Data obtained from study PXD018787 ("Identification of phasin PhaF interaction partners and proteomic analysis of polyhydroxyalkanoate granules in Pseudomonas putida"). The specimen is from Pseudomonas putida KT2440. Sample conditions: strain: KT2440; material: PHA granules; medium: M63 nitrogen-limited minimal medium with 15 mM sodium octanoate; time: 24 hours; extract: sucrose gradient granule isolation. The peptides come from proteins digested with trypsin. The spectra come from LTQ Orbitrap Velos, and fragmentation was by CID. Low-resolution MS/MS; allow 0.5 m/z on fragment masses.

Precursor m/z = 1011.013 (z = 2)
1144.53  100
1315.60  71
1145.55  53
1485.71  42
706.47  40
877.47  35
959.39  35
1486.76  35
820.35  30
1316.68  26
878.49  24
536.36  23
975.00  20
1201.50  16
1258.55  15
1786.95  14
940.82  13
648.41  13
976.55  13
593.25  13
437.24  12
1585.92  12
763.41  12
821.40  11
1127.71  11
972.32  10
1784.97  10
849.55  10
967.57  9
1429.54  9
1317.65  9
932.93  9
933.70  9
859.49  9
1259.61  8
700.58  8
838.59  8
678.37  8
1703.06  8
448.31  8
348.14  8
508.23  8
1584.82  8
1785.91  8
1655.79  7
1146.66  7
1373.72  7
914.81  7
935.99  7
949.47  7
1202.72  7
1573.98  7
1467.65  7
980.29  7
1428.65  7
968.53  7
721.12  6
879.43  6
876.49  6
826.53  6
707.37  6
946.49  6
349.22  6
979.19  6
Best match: HVEAVGLGNPNITATVEGDK, near certain
Elemental formula: C86H141N25O31 | Theoretical neutral mass: 2020.0225 Da | Bonds covered: 11 of 19 | Protein match: Potassium binding protein Kbp (ygaU, Q88R76) | Species: Pseudomonas putida | Measured neutral mass: 2020.011 Da
Fragment assignments: b3-18 at 348.14; b4 at 437.24; y4 at 448.31; a5 at 508.23; b5 at 536.36; b6 at 593.25; y6 at 648.41; a7 at 678.37; b7 at 706.47; b7 isotope at 707.37; b8 at 763.41; y8 at 820.35; y8 isotope at 821.40; a9 at 849.55; b9-18 at 859.49; b9 at 877.47; b9 isotope at 878.49; a10 at 946.49; y11 at 1144.53; y11 isotope at 1145.55; b12 at 1201.50; y12 at 1258.55; y12 isotope at 1259.61; y13 at 1315.60; y13 isotope at 1316.68; b14 at 1373.72; y14 at 1428.65; y15-18 at 1467.65; y15 at 1485.71; y15 isotope at 1486.76; b16 at 1573.98; y16 at 1584.82; y17 at 1655.79; y18 at 1784.97; y18 isotope at 1785.91